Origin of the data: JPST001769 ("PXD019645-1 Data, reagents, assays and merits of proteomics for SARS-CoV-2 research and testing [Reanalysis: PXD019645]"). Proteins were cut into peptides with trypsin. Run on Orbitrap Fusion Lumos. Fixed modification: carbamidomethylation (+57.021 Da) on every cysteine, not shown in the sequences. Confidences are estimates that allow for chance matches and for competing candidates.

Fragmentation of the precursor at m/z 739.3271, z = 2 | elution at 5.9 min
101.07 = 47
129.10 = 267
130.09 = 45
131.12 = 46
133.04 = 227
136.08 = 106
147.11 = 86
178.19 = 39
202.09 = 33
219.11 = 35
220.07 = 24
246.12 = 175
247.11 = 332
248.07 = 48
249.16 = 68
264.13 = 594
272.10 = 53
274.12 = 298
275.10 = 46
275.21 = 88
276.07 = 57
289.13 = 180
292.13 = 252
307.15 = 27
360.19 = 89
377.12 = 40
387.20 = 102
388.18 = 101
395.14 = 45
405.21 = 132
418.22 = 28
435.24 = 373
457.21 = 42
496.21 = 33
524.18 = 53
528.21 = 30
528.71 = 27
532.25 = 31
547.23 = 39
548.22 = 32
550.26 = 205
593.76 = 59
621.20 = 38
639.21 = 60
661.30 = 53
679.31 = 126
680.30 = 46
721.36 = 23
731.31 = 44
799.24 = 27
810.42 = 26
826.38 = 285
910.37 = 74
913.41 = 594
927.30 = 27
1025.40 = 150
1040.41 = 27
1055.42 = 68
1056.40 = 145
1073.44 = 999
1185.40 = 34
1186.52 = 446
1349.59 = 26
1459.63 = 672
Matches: {"QYICSFEDCKK": "99%"}
Mods: only the fixed ones | Formula: C63H96N16O21S2 | Cleavages seen: 10 of 10 | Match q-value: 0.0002 | Measured neutral mass: 1476.640 Da | Order not shown by the fragments: none
Interpreted peaks: 147.11: y1 | 275.21: y2 | 435.24: y3 | 550.26: y4 | 679.31: y5 | 826.38: y6 | 913.41: y7 | 457.21: y7++ | 1073.44: y8 | 1186.52: y9 | 593.76: y9++ | 1349.59: y10 | 292.13: b2 | 405.21: b3 | 129.10: y1-H2O | 130.09: y1-NH3 | 532.25: y4-H2O | 661.30: y5-H2O | 1055.42: y8-H2O | 528.21: y8-H2O++ | 528.71: y8-NH3++ | 274.12: b2-H2O | 275.10: b2-NH3 | 387.20: b3-H2O | 388.18: b3-NH3 | 547.23: b4-H2O | 548.22: b4-NH3 | 910.37: b7-H2O | 1025.40: b8-H2O | 101.07: a1 | 264.13: a2 | 220.07: internal CS-CO | 248.07: internal CS | 276.07: internal DC | 289.13: internal CK | 377.12: internal CSF-H2O | 395.14: internal CSF | 524.18: internal CSFE | 133.04: imm. C(cam) | 136.08: imm. Y